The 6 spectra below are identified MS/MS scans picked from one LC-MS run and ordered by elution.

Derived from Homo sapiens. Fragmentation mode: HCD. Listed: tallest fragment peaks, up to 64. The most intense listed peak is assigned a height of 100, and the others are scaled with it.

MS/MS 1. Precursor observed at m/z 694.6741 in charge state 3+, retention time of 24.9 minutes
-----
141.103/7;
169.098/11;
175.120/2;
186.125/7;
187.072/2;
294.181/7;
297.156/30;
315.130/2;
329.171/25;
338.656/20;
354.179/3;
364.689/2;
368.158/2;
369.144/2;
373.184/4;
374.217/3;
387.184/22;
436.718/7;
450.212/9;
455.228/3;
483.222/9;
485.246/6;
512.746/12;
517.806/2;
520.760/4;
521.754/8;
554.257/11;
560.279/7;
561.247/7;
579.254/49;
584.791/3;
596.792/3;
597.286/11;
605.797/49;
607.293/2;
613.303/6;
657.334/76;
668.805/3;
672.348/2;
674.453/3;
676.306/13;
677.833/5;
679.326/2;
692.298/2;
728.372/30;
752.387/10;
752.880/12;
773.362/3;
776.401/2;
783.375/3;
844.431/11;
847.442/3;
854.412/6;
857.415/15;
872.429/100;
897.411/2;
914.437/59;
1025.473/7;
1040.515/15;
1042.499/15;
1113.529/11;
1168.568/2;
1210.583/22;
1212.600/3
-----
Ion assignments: 175.120: y1 +R, 374.217: y3 +QA, 560.279: y5 +GE, 657.334: y6 +P, 329.171: y6^2, 728.372: y7 +A, 364.689: y7^2, 857.415: y8 +E, 914.437: y9 +G, 1042.499: y10 +Q, 521.754: y10^2, 1113.529: y11 +A, 1210.583: y12 +P, 605.797: y12^2, 752.387: y15^2 +PPV, 450.212: b5, 579.254: b6 +E, 676.306: b7 +P, 338.656: b7^2, 773.362: b8 +P, 387.184: b8^2, 872.429: b9 +V, 436.718: b9^2, 485.246: b10^2 +P, 1040.515: b11 +A, 520.760: b11^2, 1168.568: b12 +Q, 584.791: b12^2, 613.303: b13^2 +G, 677.833: b14^2 +E, 897.411: y9-NH3, 1025.473: y10-NH3, 512.746: y10-H2O^2, 596.792: y12-H2O^2, 597.286: y12-NH3^2, 561.247: b6-H2O, 854.412: b9-H2O, 844.431: a9, 141.103: int. PA-CO, 169.098: int. PA, 187.072: int. GE, 294.181: int. PPV, 297.156: int. PAQ, 315.130: int. QGE, 354.179: int. PAQG, 483.222: int. PAQGE, 554.257: int. PAQGEA
Interpretation: PGSHAEPPVPAQGEAPGEQAR
Est. probability: 0.99
Modifications: none | Precursor mass error: +3.8 ppm | Share of listed intensity explained: 93% | Taxon: Homo sapiens

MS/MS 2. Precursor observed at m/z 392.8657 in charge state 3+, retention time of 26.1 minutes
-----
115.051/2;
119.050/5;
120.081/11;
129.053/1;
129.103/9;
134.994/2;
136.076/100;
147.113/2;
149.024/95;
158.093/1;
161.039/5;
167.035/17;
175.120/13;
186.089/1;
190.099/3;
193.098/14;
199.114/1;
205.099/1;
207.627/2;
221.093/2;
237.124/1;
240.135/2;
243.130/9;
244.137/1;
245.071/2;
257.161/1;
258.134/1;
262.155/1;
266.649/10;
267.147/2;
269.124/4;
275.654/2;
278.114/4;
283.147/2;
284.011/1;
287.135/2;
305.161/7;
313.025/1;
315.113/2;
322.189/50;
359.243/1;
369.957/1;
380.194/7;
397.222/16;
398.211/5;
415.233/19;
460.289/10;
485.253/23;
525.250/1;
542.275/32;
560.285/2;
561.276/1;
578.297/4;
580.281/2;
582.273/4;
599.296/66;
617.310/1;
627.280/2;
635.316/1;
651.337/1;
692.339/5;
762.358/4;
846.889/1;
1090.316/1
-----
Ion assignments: 175.120: y1 +R, 322.189: y2 +F, 485.253: y3 +Y, 243.130: y3^2, 542.275: y4 +G, 599.296: y5 +G, 762.358: y6 +Y, 257.161: b2 +KQ, 415.233: b4 +GT, 578.297: b5 +Y, 635.316: b6 +G, 692.339: b7 +G, 158.093: y1-NH3, 305.161: y2-NH3, 525.250: y4-NH3, 582.273: y5-NH3, 240.135: b2-NH3, 397.222: b4-H2O, 199.114: b4-H2O^2, 560.285: b5-H2O, 617.310: b6-H2O, 115.051: int. GG, 186.089: int. QG, 193.098: int. YG-CO, 221.093: int. YG, 269.124: int. QGT-H2O, 278.114: int. YGG, 287.135: int. QGT, 120.081: immonium F, 136.076: immonium Y
Interpretation: KQGTYGGYFR
Est. probability: 0.99
Modifications: none | Precursor mass error: +2.5 ppm | Share of listed intensity explained: 67%

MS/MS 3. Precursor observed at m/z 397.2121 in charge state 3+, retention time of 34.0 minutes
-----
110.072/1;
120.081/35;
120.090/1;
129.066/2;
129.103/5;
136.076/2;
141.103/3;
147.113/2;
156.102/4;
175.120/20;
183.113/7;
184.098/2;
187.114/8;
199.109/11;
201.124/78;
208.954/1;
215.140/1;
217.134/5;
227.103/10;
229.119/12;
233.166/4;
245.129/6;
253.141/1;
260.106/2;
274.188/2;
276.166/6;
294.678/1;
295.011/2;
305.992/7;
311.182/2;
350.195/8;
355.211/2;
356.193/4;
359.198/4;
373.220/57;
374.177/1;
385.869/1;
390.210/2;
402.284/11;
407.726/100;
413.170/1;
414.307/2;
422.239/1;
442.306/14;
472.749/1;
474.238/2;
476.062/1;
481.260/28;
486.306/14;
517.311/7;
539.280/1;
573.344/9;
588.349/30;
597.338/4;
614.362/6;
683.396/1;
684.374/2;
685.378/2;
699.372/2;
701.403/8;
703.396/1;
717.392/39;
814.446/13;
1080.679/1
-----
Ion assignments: 175.120: y1 +R, 274.188: y2 +V, 402.284: y3 +K, 517.311: y4 +D, 588.349: y5 +A, 294.678: y5^2, 717.392: y6 +E, 359.198: y6^2, 814.446: y7 +P, 407.726: y7^2, 481.260: y8^2 +F, 229.119: b2 +DL, 350.195: y6-H2O^2, 472.749: y8-NH3^2, 201.124: a2, 199.109: int. PE-CO, 217.134: int. FP-CO, 227.103: int. PE, 245.129: int. FP, 413.170: int. PEAD, 120.081: immonium F
Interpretation: DLFPEADKVR
Est. probability: 0.99
Modifications: none | Precursor mass error: +0.5 ppm | Share of listed intensity explained: 68%

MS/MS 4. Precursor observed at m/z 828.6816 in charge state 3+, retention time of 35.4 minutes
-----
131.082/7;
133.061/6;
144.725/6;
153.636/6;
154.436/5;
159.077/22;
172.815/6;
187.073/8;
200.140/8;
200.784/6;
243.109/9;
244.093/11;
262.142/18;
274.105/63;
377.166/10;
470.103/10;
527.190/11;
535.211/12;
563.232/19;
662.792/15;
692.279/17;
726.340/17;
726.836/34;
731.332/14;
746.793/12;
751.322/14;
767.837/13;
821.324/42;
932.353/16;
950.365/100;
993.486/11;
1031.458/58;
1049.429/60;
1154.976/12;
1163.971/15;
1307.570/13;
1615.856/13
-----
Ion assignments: 262.142: y2 +DK, 377.166: y3 +D, 563.232: y5 +GE, 692.279: y6 +E, 821.324: y7 +E, 950.365: y8 +E, 1049.429: y9 +V, 159.077: b2 +TG, 274.105: b3 +D, 751.322: b7, 1307.570: b12, 767.837: b14^2 +QV, 932.353: y8-H2O, 1154.976: y20-NH3^2, 131.082: a2, 187.073: int. AD, 244.093: int. DQ
Interpretation: TGDFDSKPSWADQVEEEGEDDK
Est. probability: 0.99
Modifications: none | Precursor mass error: -0.8 ppm | Share of listed intensity explained: 62% | Taxon: Homo sapiens

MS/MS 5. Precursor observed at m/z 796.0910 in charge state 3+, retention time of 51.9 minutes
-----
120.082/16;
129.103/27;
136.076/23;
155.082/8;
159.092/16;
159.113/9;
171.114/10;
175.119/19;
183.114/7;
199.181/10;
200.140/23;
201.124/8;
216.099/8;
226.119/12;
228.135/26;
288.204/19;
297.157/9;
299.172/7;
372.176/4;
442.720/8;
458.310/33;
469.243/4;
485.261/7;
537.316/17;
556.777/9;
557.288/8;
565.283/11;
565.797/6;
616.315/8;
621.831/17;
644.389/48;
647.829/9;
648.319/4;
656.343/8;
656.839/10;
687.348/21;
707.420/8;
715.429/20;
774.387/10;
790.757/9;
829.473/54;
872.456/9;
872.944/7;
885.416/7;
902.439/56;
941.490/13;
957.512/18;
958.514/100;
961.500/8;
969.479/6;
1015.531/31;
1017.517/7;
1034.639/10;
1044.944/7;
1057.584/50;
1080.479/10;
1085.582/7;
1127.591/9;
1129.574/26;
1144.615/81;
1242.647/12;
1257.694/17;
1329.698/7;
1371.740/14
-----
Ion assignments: 175.119: y1 +R, 288.204: y2 +L, 458.310: y4 +GI, 644.389: y5 +W, 715.429: y6 +A, 829.473: y7 +N, 958.514: y8 +E, 1057.584: y9 +V, 1144.615: y10 +S, 1257.694: y11 +L, 1371.740: y12 +N, 469.243: b4, 616.315: b5 +F, 687.348: b6 +A, 774.387: b7 +S, 902.439: b8 +Q, 1015.531: b9 +I, 1129.574: b10 +N, 565.283: b10^2, 1242.647: b11 +L, 621.831: b11^2, 1329.698: b12 +S, 941.490: y8-NH3, 1127.591: y10-NH3, 226.119: b4-H2O^2, 885.416: b8-NH3, 442.720: b8-H2O^2, 556.777: b10-NH3^2, 656.343: b12-H2O^2, 656.839: b12-NH3^2, 171.114: int. GI, 183.114: int. LS-H2O, 200.140: int. IN-CO, 201.124: int. LS, 216.099: int. SQ, 228.135: int. IN, 120.082: immonium F, 159.092: immonium W
Interpretation: KPNEFASQINLSVENAWGILR
Est. probability: 0.99
Modifications: none | Precursor mass error: +3.0 ppm | Share of listed intensity explained: 77% | Taxon: Homo sapiens

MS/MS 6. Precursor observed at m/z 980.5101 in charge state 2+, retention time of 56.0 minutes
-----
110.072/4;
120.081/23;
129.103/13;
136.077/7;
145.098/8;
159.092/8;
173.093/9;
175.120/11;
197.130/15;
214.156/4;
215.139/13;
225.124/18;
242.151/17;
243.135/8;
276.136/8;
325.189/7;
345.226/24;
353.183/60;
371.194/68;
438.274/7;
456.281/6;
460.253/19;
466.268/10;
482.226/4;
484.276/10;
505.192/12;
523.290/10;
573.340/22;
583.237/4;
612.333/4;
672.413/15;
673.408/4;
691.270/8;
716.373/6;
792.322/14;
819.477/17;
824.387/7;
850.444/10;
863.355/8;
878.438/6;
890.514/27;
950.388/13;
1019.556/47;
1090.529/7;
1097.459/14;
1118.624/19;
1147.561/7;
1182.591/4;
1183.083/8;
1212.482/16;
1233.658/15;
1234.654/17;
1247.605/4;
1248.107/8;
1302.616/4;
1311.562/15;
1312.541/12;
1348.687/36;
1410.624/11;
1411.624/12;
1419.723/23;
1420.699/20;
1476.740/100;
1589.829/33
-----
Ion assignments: 175.120: y1 +R, 345.226: y3 +AV, 460.253: y4 +D, 573.340: y5 +I, 672.413: y6 +V, 819.477: y7 +F, 890.514: y8 +A, 1019.556: y9 +E, 1118.624: y10 +V, 1233.658: y11 +D, 1348.687: y12 +D, 1419.723: y13 +A, 1476.740: y14 +G, 1589.829: y15 +I, 243.135: b2 +EL, 371.194: b3 +Q, 484.276: b4 +I, 612.333: b6 +GA, 850.444: y16-H2O^2, 225.124: b2-H2O, 353.183: b3-H2O, 466.268: b4-H2O, 523.290: b5-H2O, 824.387: b8-H2O, 215.139: a2, 456.281: a4, 214.156: int. LQ-CO, 242.151: int. LQ, 120.081: immonium F, 1234.654: y11 isotope
Interpretation: ELQIGADDVEAFVIDAVR
Est. probability: 0.99
Modifications: none | Precursor mass error: +5.5 ppm | Share of listed intensity explained: 69% | Taxon: Homo sapiens